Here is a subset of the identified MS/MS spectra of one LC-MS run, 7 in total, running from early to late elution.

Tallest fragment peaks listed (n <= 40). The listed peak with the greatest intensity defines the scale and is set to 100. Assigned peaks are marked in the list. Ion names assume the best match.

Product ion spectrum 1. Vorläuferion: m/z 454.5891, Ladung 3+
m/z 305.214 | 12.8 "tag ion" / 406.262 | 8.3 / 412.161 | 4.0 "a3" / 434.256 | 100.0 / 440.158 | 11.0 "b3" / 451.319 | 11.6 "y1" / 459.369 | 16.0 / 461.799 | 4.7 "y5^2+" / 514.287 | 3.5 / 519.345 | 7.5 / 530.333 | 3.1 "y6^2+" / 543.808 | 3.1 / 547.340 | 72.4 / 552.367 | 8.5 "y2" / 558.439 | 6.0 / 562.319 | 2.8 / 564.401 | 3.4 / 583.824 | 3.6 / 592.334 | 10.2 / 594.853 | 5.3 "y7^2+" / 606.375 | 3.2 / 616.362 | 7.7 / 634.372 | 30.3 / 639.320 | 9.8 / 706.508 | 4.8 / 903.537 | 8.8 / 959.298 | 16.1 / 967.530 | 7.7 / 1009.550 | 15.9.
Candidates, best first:
- (+42.01)-MEHIRTTK(+304.21)	fairly confident
Molecular formula: C52[13C]7H101N15[15N]2O17S; Mass error: -0.2 ppm; Neutral mass: 1360.745 Da; Stretches of unproven order: I4-T6

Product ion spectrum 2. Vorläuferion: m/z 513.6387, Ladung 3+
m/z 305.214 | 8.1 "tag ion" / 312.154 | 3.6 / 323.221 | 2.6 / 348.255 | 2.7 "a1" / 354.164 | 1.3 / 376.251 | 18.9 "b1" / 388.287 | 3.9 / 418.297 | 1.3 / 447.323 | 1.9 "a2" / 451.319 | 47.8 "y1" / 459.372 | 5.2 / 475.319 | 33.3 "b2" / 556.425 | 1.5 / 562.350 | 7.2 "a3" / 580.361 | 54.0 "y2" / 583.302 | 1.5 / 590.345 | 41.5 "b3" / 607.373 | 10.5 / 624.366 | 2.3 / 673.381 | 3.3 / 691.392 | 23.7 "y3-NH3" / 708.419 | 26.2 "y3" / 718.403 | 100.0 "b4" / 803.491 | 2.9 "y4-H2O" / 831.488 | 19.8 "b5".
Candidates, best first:
- (+304.21)-AVDQLQEK(+304.21)	confident
Molecular formula: C55[13C]14H117N13[15N]4O21; Mass error: -1.2 ppm; Neutral mass: 1537.894 Da; Stretches of unproven order: none

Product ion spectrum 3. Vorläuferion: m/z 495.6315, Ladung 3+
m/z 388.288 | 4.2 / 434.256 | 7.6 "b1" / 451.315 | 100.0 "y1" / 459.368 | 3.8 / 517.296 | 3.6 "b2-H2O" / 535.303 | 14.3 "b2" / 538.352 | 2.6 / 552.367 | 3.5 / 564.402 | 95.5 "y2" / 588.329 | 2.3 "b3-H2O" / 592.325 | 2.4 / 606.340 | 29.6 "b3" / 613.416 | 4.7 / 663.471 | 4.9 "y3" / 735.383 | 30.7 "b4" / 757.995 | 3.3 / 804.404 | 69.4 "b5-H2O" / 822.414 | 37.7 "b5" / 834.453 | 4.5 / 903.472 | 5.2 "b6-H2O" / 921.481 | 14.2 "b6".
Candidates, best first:
- (+304.21)-ETAESVLK(+304.21)	confident
Molecular formula: C53[13C]14H115N11[15N]4O21; Mass error: -1.1 ppm; Neutral mass: 1483.873 Da; Stretches of unproven order: none

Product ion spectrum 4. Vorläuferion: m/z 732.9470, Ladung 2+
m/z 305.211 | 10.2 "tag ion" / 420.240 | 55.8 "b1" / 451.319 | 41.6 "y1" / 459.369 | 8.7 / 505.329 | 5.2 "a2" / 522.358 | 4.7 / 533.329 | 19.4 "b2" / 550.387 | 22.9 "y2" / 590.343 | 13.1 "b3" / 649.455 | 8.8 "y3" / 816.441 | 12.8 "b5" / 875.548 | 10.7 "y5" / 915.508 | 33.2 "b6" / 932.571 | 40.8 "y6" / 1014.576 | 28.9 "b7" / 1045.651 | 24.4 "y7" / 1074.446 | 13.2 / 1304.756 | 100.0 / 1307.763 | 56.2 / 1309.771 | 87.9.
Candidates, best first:
- (+304.21)-DIGPEVVK(+304.21)	confident
Molecular formula: C54[13C]14H115N11[15N]4O19; Mass error: -3.4 ppm; Neutral mass: 1463.879 Da; Stretches of unproven order: P4-E5

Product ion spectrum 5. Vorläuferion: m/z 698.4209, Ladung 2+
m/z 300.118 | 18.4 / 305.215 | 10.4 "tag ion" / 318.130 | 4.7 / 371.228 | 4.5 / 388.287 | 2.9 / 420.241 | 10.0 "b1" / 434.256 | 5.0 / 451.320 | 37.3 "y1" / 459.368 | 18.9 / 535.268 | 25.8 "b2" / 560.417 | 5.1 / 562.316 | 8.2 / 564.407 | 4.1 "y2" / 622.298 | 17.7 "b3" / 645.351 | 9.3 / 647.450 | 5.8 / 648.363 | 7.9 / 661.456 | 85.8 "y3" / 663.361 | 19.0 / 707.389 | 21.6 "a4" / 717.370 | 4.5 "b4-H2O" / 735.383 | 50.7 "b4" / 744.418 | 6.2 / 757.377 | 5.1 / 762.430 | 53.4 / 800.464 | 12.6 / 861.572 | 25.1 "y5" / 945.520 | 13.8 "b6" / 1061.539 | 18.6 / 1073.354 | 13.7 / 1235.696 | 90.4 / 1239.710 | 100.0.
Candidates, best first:
- (+304.21)-DDSLPIK(+304.21)	confident
Molecular formula: C50[13C]14H108N10[15N]4O19; Mass error: +0.4 ppm; Neutral mass: 1394.827 Da; Stretches of unproven order: none

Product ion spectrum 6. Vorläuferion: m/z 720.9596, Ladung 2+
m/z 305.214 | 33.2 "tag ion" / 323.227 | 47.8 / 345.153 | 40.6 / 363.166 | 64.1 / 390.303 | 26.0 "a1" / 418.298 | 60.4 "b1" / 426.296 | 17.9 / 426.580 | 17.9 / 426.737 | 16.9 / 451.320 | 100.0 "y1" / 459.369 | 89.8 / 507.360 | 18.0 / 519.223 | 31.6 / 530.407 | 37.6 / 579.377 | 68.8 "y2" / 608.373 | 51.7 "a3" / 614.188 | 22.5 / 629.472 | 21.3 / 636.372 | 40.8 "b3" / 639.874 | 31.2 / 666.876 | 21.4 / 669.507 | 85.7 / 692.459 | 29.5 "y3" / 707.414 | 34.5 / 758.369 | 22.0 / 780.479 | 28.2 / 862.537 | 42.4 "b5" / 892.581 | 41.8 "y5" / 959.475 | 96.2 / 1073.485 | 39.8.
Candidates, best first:
- (+304.21)-LMSLIQK(+304.21)	confident
Molecular formula: C53[13C]14H119N11[15N]4O16S; Mass error: +1.1 ppm; Neutral mass: 1439.905 Da; Stretches of unproven order: none

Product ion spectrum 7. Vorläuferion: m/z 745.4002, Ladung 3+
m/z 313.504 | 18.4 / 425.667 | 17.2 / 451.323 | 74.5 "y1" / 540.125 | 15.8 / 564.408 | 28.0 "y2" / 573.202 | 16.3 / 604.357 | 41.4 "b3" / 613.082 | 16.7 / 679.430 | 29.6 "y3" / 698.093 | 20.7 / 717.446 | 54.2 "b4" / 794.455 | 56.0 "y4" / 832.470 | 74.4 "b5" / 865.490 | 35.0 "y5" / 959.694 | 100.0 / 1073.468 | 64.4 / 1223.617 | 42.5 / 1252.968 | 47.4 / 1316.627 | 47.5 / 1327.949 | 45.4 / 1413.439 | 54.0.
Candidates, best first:
- (+304.21)-AEVIDVSYGMADDLK(+304.21)	confident
Molecular formula: C86[13C]14H162N18[15N]4O32S; Mass error: -0.4 ppm; Neutral mass: 2233.179 Da; Stretches of unproven order: A1-V3, V6-M10

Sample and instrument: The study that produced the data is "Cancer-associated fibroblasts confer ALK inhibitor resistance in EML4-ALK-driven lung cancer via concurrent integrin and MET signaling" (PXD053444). Organism(s): Homo sapiens. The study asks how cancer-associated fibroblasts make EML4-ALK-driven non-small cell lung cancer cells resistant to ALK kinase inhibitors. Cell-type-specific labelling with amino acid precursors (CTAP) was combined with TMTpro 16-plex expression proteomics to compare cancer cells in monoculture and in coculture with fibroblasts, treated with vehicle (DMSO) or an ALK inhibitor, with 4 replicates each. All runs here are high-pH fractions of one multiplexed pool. Recorded for this sample: run type: fraction series; extract: whole proteome (no phospho-enrichment); tmt channels: vehicle (DMSO) or ALK inhibitor (AL1), monoculture or coculture with fibroblasts, 4 replicates each; fraction: 11. Proteins were digested with trypsin. Acquisition instrument: Q Exactive.